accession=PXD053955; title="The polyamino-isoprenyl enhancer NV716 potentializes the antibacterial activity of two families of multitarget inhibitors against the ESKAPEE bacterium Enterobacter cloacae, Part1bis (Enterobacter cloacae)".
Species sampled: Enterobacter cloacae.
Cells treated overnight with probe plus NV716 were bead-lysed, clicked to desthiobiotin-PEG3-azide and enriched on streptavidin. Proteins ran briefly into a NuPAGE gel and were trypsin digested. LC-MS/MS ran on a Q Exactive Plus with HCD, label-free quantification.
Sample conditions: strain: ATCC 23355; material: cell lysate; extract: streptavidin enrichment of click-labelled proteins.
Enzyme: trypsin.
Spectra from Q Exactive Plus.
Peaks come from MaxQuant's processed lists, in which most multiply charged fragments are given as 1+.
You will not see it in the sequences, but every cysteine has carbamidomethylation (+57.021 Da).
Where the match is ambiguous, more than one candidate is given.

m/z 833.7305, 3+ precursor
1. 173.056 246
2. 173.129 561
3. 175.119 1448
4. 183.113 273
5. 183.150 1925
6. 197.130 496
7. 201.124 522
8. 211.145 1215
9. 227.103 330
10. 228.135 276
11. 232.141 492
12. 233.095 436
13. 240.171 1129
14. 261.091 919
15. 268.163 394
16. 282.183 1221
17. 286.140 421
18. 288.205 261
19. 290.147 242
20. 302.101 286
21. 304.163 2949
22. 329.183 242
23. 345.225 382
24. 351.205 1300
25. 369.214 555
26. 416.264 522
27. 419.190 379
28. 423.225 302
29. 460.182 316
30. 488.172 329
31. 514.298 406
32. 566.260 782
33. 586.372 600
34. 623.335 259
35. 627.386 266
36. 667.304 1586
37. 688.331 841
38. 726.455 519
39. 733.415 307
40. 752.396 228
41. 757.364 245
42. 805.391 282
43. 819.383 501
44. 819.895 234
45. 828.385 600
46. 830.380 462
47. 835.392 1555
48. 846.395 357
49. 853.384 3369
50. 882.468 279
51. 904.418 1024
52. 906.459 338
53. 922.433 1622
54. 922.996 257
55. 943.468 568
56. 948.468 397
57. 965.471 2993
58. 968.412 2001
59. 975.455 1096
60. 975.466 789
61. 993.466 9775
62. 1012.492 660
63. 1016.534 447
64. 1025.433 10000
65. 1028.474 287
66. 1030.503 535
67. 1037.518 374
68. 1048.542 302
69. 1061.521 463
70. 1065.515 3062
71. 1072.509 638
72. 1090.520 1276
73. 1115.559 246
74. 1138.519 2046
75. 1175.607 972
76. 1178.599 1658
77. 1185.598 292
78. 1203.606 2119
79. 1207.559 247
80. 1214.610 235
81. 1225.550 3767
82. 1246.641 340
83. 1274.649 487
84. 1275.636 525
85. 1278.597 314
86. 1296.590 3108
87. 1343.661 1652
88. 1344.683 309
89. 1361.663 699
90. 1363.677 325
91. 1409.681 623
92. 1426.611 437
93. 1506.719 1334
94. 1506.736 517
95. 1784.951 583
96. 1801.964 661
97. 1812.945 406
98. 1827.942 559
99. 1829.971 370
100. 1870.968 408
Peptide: SDRDTLFSAPIASLGDWTFDER, probability 0.99
Mods: none
Theoretical neutral mass: 2498.1714 Da
Precursor mass error: -0.7 ppm
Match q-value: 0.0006
Source protein: Carboxy-S-adenosyl-L-methionine synthase (cmoA, A0A7H8UGT7)
Position in protein: 2-23
Measured neutral mass: 2498.170 Da
Assignments: 173.056 (int GD); 173.129 (int SL-CO); 175.119 (y1); 183.113 (int SL-H2O); 183.150 (int PI-CO); 201.124 (int SL); 211.145 (int PI); 282.183 (int API); 286.140 (int LGD); 304.163 (y2); 329.183 (int ASLG); 369.214 (int SAPI); 419.190 (y3); 460.182 (int GDWT); 566.260 (y4); 667.304 (y5); 688.331 (b6); 835.392 (b7); 853.384 (y6); 904.418 (b8-H2O); 922.433 (b8); 965.471 (a9); 968.412 (y7); 975.455 (b9-H2O); 993.466 (b9); 1025.433 (y8); 1072.509 (b10-H2O); 1090.520 (b10); 1138.519 (y9); 1175.607 (a11); 1185.598 (b11-H2O); 1203.606 (b11); 1225.550 (y10); 1246.641 (a12); 1274.649 (b12); 1296.590 (y11); 1343.661 (b13-H2O); 1361.663 (b13); 1409.681 (y12); 1506.719 (y13)